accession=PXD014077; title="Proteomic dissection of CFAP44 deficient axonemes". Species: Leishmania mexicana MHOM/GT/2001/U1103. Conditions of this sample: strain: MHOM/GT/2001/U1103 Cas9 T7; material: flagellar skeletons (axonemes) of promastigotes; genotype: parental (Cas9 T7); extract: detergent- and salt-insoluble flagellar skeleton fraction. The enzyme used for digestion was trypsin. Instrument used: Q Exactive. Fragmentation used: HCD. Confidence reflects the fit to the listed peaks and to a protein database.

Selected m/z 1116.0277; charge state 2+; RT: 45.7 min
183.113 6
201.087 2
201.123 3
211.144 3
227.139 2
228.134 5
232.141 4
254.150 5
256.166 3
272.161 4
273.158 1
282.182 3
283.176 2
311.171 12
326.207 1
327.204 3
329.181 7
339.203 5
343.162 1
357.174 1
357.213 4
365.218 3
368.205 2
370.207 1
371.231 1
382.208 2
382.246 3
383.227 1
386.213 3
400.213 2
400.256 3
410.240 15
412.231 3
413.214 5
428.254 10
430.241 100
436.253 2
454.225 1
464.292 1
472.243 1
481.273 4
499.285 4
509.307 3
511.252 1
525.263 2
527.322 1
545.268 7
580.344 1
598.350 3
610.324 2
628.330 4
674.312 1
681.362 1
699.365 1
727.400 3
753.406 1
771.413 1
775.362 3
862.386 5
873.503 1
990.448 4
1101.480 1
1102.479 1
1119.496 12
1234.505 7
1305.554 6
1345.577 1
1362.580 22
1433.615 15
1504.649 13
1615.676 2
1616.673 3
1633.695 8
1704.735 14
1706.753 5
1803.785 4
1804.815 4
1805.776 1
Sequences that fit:
1) GVVTAVAEAAGADEQSTEDPTGR (99%)
Mods: none; Theoretical neutral mass: 2230.0349 Da; Share of listed intensity explained: 76%; Backbone bonds with an ion: 18 of 22; From protein: DM10 domain-containing protein (LMXM_27_0870, E9AYY9); Residues: 71-93; Protein's organism: Leishmania mexicana; Residues whose order the peaks leave open: G1-V3, P20-T21, G22-R23
Annotation:
  232.141 y2+
  430.241 y4+
  545.268 y5+
  674.312 y6+
  775.362 y7+
  862.386 y8+
  990.448 y9+
  1119.496 y10+
  1234.505 y11+
  1305.554 y12+
  1362.580 y13+
  1433.615 y14+
  1504.649 y15+
  1633.695 y16+
  1704.735 y17+
  1803.785 y18+
  256.166 b3+
  357.213 b4+
  428.254 b5+
  527.322 b6+
  598.350 b7+
  727.400 b8+
  412.231 y4-H2O+
  413.214 y4-NH3+
  1101.480 y10-H2O+
  1102.479 y10-NH3+
  1615.676 y16-H2O+
  1616.673 y16-NH3+
  339.203 b4-H2O+
  410.240 b5-H2O+
  509.307 b6-H2O+
  580.344 b7-H2O+
  400.256 a5+
  183.113 VT-H2O internal
  201.087 AE internal
  201.123 VT internal
  254.150 VTA-H2O internal
  272.161 VTA internal
  343.162 AEAA internal
  371.231 VVTA internal